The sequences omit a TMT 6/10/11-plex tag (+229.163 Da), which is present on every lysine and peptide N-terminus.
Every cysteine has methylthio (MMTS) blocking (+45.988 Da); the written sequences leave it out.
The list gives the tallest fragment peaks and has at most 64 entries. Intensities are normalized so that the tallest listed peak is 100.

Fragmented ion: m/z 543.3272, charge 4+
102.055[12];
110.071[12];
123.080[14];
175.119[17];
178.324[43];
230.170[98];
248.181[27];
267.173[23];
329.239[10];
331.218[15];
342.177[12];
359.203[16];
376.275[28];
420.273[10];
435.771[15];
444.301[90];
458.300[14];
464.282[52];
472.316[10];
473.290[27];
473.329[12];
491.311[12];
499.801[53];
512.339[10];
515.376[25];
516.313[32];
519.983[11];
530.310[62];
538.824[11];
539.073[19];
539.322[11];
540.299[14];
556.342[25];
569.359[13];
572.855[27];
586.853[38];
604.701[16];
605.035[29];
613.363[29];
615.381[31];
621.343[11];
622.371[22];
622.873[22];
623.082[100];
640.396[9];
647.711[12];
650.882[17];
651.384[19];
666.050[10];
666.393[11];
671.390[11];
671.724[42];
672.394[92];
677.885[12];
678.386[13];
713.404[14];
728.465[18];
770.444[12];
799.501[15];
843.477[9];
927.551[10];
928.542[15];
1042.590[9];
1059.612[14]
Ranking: {"FRVLAENLAGPGKPSR": "very strong"}
Molecular formula: C92[13C]8H166N26[15N]2O25
Calculated mass: 2169.2788 Da
Error: +0.4 ppm
Share of listed intensity explained: 55%
Cleavages seen: 10 of 15
Protein match: Titin (Ttn, A2ASS6)
Location: 15744-15759
Order taken from the database: F1-R2, V3-L4, P11-K13, P14-S15
Ion assignments: imm E = 102.06, y1 = 175.12, tag ion = 230.17, b2++ = 267.17, y3-NH3 = 342.18, y3 = 359.20, y6++ = 435.77, y7++ = 464.28, b6++ = 473.29, y8++ = 499.80, int. PGK = 512.34, b2-NH3 = 516.31, b7++ = 530.31, p-H2O++++ = 538.82, p-NH3++++ = 539.07, p-NH3++++ 13C = 539.32, y9++ = 556.34, int. GPGK = 569.36, b8++ = 586.85, b13+++ = 604.70, b13+++ 13C = 605.04, y10++ = 613.36, b3-NH3 = 615.38, b9++ = 622.37, b9++ 13C = 622.87, b10++ = 650.88, b10++ 13C = 651.38, y11++ = 677.89, y11++ 13C = 678.39, y12++ = 713.40, b4-NH3 = 728.47, b5-NH3 = 799.50, y7 = 927.55, b6-NH3 = 928.54, b7-NH3 = 1042.59, b7 = 1059.61

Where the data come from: The sample was obtained from Mus musculus. Tissue proteins extracted, trypsin digested, TMT 10-plex labeled and pooled; acetyl-lysine immunoaffinity enrichment, then TiO2 phosphopeptide enrichment of flow-through; 2D nanoLC-MS/MS on Dionex UltiMate 3000 with Orbitrap Fusion Lumos, MS2 quantification. The proteins underwent trypsin digestion. Instrument for these spectra: Orbitrap Fusion Lumos.